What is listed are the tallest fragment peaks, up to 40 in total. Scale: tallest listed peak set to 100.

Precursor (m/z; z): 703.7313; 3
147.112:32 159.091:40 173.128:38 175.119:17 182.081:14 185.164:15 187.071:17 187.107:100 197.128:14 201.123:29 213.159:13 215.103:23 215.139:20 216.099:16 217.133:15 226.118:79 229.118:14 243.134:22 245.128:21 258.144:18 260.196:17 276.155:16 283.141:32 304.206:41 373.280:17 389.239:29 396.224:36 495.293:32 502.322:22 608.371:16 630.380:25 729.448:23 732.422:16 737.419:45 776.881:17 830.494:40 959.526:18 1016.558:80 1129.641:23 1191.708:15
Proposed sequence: GSVPQGLVLEIGETVQILEK
Reliability: very strong
Molecular formula: C94H161N23O31 | Bond coverage: 9 of 19 | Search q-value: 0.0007 | Precursor neutral mass: 2108.172 Da
Fragment assignments: y1 (147.112), b3-H2O (226.118), y2-H2O (258.144), y2 (276.155), PQG internal (283.141), y3 (389.239), PQGL internal (396.224), PQGLV internal (495.293), y4 (502.322), PQGLVL internal (608.371), y5 (630.380), y6 (729.448), y7 (830.494), y9 (1016.558), y10 (1129.641)

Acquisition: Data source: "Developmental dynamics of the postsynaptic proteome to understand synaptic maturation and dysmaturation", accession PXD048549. Species listed for the study: Callithrix jacchus and Mus musculus. Postsynaptic density purified by differential and sucrose gradient centrifugation; reduction, carboxymethylation, desalting, trypsin digestion; nano-LC C18 250 min gradient on Q Exactive HF-X, positive mode, top-10 data-dependent acquisition, label-free quantification. Sample conditions: health: normal; time: adult; extract: postsynaptic density fraction. Enzyme used for proteolysis: trypsin. Data were collected with HCD fragmentation on Q Exactive HF-X.